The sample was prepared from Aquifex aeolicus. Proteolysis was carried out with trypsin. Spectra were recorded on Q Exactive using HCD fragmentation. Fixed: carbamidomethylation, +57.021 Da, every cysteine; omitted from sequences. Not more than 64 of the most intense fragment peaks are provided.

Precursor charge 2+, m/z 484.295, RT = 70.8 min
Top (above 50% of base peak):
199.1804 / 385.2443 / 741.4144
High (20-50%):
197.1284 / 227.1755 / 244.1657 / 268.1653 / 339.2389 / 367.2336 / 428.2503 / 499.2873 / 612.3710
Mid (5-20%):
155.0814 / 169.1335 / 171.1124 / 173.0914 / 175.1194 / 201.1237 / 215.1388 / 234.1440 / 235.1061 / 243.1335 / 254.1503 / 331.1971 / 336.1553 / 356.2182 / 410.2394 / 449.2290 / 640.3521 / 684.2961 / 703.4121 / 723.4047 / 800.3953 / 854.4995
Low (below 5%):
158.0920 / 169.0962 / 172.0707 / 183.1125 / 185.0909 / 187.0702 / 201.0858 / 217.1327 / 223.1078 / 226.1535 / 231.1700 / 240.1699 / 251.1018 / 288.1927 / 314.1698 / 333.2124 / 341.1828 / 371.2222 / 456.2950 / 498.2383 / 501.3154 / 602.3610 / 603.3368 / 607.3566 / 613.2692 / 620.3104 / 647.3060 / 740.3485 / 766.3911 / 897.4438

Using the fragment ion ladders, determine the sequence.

In neutral form, the 2+ precursor at m/z 484.295 has a mass of 966.575 Da.

y series (read from the C-terminus; start 19.018, water plus a proton):
y2 244.1657: +225.1479 = possibly K + P
y3 331.1971: +87.0314 = S
y4 428.2503: +97.0532 = P
y5 499.2873: +71.0370 = A
y6 612.3710: +113.0837 = L/I
y7 741.4144: +129.0434 = E
y8 854.4995: +113.0851 = L/I
Interval from the last y ion to the full peptide (MH+): 113.08 = L/I

Take a proton (1.007) as the start and read the b series from the N-terminus:
b2 227.1755: +226.1682 = a mass that would fit L/I + L/I
b3 356.2182: +129.0427 = E

What the steps support is LLELAPS{225.1479}; they leave the rest open. L stands for leucine or isoleucine, which have the same mass.

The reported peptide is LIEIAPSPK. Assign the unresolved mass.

PK accounts for the 225.1479 gap (calc. 225.148).
Peptide mass: 966.575 Da (calculated).

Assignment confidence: 99%
Assigned peaks:
169.0962 internal AP
185.0909 internal PS
199.1804 a2
215.1388 internal IE-CO
226.1535 y2-H2O
227.1755 b2
243.1335 internal IE
244.1657 y2
314.1698 y3-NH3
331.1971 y3
356.2182 b3
410.2394 y4-H2O
428.2503 y4
499.2873 y5
612.3710 y6
723.4047 y7-H2O
741.4144 y7
854.4995 y8